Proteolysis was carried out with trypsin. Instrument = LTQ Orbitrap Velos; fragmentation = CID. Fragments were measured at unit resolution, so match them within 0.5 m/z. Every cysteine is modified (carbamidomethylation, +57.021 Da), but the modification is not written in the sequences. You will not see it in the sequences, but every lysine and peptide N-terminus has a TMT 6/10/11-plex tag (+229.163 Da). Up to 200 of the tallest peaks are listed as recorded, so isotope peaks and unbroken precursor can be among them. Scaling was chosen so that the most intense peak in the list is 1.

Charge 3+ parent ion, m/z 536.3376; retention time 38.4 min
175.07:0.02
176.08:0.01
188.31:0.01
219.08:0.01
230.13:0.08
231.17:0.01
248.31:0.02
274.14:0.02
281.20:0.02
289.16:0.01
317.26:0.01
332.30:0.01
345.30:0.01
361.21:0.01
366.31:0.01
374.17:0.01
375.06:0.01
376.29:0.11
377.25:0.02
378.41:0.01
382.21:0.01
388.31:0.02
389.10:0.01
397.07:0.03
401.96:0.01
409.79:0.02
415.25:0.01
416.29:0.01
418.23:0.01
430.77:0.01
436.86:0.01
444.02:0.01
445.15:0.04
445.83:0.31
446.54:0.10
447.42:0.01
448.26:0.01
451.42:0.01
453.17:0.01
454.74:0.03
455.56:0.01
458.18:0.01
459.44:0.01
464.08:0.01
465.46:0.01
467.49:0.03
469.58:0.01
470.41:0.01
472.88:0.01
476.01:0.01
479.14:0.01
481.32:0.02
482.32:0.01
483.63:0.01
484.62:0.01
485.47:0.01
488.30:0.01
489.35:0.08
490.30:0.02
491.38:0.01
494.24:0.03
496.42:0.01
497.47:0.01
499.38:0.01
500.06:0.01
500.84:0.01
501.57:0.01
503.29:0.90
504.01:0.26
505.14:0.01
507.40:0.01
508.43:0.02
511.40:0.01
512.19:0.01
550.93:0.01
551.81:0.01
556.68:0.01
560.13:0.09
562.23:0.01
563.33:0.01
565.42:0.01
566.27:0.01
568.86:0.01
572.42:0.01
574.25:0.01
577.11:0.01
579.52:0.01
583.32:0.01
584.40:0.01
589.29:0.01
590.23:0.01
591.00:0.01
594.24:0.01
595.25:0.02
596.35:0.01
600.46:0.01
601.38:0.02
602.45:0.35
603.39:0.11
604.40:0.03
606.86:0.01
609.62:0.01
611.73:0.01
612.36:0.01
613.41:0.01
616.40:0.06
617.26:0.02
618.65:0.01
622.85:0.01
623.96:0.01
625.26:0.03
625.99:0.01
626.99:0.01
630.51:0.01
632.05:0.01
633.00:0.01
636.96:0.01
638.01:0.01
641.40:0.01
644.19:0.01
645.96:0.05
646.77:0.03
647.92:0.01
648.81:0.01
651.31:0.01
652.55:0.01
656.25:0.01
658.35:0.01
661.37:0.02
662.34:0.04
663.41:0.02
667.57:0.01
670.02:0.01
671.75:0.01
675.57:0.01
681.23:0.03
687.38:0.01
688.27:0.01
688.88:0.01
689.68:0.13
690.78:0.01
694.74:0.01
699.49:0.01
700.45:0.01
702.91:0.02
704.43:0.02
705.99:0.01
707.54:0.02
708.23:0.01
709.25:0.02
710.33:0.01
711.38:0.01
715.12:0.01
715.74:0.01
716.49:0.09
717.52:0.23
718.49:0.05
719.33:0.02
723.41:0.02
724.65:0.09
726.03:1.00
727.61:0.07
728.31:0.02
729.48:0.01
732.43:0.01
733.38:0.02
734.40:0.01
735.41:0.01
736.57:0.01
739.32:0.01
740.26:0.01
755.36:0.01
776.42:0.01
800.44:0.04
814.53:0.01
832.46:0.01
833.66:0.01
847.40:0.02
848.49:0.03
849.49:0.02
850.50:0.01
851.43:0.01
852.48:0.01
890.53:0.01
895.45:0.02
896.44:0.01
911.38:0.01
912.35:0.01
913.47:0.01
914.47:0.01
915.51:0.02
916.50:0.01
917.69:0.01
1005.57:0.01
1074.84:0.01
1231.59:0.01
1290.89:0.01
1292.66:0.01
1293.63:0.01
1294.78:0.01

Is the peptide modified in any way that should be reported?
No modifications to list.

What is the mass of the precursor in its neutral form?
The m/z less the proton mass (1.00728), all multiplied by 3, is 1605.991 Da.

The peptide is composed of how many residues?
Its length is 8 residues.

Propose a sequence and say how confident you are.
STKDDIIK [very high, 99%]

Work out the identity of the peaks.
376.29,y1+ +K
489.35,y2+ +I
602.45,y3+ +I
717.52,y4+ +D
595.25,y6++ +KD
645.96,y7++ +T
388.31,b3++ +STK
445.83,b4++ +D
503.29,b5++ +D
560.13,b6++ +I
616.40,b7++ +I
494.24,b5-H2O++
377.25,y1+ 13C
490.30,y2+ 13C
603.39,y3+ 13C
718.49,y4+ 13C